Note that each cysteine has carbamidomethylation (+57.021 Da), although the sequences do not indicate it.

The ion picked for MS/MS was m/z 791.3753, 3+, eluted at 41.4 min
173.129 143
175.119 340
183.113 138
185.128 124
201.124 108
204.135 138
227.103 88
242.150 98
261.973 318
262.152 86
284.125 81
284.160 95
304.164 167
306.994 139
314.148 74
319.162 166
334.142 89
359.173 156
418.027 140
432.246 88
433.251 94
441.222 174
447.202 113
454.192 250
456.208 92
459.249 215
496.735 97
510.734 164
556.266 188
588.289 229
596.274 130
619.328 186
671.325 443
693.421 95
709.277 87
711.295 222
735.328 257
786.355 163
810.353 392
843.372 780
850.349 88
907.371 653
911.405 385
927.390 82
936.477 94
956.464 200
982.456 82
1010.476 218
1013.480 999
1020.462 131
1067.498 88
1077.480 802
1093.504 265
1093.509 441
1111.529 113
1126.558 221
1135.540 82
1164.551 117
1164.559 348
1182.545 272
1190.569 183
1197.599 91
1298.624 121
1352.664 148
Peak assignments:
- y1 +R, 175.119
- y2 +E, 304.164
- y3 +H, 441.222
- y4 +F, 588.289
- y5 +M[+15.9949], 735.328
- y6 +D, 850.349
- y7 +G, 907.371
- y7++, 454.192
- y8 +I, 1020.462
- y8++, 510.734
- y9 +G, 1077.480
- y10 +I, 1190.569
- b2 +AL, 185.128
- b6, 711.295
- b7 +V, 810.353
- b8 +T, 911.405
- b8++, 456.208
- b9 +V, 1010.476
- b10 +T, 1111.529
- b10++, 556.266
- b11 +A, 1182.545
- b13 +IG, 1352.664
- y5-CH4SO, 671.325
- y6-CH4SO, 786.355
- y7-CH4SO, 843.372
- y8-CH4SO, 956.464
- y9-CH4SO, 1013.480
- y11-CH4SO, 1197.599
- b8-H2O++, 447.202
- b9-H2O++, 496.735
- b10-H2O, 1093.509
- b11-H2O, 1164.551
- internal VT-CO, 173.129
- internal VT-H2O, 183.113
- internal VT, 201.124
- internal AIG, 242.150
Ranked matches:
1. ALCNHDVTVTAIGIGDM[+15.9949]FHER [firm, 99%]
Error: -0.3 ppm | Share of listed intensity explained: 71% | Bond coverage: 16 of 20 | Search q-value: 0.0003 | Species: Canis lupus | Precursor neutral mass: 2371.104 Da | Residues whose order the peaks leave open: A1-L2, C3-D6

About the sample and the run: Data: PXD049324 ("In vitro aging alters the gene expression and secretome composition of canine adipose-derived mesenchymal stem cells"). organism=Canis lupus familiaris. Recorded for this sample: strain: adipose-derived mesenchymal stem cells; material: secretome (conditioned culture medium); health: healthy donor; medium: serum-free DMEM low glucose, 48 h; extract: TCA/deoxycholate protein precipitation, trypsin digest. The protease here was trypsin. The instrument used was Q Exactive Plus.